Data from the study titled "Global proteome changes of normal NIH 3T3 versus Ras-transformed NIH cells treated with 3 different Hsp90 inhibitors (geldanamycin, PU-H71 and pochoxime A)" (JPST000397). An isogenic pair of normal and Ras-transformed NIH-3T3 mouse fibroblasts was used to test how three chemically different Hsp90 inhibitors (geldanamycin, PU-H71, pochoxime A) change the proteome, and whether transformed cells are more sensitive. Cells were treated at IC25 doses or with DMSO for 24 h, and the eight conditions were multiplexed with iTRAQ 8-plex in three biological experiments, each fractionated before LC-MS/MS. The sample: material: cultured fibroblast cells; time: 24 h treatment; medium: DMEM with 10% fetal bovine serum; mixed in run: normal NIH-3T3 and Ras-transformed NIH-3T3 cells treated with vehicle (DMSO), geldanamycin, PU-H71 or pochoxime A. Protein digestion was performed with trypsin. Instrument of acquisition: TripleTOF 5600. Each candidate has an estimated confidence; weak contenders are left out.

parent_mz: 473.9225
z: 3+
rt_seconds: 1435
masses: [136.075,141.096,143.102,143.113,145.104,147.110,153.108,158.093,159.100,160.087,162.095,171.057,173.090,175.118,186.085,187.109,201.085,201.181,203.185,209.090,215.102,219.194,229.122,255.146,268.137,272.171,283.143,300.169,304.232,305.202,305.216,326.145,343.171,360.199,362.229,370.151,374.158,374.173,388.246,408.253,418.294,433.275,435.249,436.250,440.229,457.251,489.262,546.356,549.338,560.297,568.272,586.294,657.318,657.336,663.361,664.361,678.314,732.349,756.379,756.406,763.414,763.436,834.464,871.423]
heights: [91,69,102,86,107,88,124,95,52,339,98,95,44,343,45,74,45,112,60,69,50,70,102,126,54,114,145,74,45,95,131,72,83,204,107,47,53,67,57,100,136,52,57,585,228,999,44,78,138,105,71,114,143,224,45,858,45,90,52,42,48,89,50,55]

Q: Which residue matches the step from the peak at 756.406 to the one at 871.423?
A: The residue matching the gap of 115.017 is aspartate (D), residue mass 115.027.

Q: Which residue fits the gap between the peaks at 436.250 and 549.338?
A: Observed difference: 113.088. Matching residue: leucine or isoleucine (L/I). Residue mass: 113.084.

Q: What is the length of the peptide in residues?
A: The peptide is 10 residues long.

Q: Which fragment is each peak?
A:
m/z 175.118: y1+
m/z 360.199: y3+
m/z 457.251: y4+
m/z 586.294: y5+
m/z 657.336: y6+
m/z 756.406: y7+
m/z 871.423: y8+
m/z 436.250: b1+
m/z 549.338: b2+
m/z 664.361: b3+
m/z 763.436: b4+
m/z 834.464: b5+
m/z 158.093: y1-NH3+
m/z 343.171: y3-NH3+
m/z 440.229: y4-NH3+
m/z 408.253: a1+
m/z 173.090: internal AE-CO
m/z 187.109: internal DV-CO
m/z 201.085: internal AE
m/z 215.102: internal DV

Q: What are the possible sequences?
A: (itraq8)-MIDVAEPGQR
How sure: 99%